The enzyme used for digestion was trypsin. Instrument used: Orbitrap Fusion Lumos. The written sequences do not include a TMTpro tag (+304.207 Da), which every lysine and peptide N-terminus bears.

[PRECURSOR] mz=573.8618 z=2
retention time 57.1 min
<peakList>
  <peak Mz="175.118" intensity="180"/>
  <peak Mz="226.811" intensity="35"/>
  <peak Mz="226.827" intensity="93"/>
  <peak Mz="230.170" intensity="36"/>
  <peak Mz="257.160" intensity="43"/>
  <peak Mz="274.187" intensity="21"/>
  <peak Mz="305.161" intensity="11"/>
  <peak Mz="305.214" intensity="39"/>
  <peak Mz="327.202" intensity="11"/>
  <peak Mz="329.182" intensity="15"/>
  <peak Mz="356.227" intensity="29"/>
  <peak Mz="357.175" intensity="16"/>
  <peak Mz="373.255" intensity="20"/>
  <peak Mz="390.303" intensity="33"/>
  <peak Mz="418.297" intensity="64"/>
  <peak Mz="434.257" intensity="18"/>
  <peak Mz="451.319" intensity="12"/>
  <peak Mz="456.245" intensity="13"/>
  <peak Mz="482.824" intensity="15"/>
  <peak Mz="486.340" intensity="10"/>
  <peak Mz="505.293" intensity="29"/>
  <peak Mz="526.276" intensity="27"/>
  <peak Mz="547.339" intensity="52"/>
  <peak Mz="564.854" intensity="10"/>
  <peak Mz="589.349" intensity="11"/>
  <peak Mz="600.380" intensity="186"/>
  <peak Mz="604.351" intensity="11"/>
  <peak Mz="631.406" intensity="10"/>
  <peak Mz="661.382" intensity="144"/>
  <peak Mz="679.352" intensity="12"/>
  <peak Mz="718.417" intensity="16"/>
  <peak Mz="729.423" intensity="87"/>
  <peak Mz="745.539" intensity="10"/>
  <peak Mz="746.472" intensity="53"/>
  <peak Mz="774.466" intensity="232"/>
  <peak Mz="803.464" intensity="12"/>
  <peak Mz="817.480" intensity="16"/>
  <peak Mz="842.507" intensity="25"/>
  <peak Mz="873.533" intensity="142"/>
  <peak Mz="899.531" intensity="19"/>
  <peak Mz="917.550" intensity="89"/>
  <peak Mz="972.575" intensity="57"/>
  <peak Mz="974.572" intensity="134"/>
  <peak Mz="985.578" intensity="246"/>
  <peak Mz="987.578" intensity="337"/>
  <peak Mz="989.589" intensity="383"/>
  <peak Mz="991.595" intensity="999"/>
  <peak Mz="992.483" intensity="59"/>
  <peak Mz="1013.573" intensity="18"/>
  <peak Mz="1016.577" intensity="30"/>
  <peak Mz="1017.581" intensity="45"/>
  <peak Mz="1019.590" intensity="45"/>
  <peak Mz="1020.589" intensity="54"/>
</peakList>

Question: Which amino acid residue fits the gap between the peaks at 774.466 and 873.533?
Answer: A residue mass of 99.068, that of valine (V), matches the observed gap of 99.067.

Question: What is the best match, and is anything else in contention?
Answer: IEGGIVVR 99%

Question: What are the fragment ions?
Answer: y1 at 175.118, y2-NH3 at 257.160, y2 at 274.187, cleaved tag at 305.214, internal GGIV at 327.202, y3-NH3 at 356.227, internal EGGI at 357.175, y3 at 373.255, a1 at 390.303, b1 at 418.297, y4 at 486.340, b2 at 547.339, prec-H2O++ at 564.854, y6 at 600.380, b4 at 661.382, y7 at 729.423, a5 at 746.472, b5 at 774.466, b6 at 873.533

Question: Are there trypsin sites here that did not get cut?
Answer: No site was missed.

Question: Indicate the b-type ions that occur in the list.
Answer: b1, b2, b4, b5 and b6.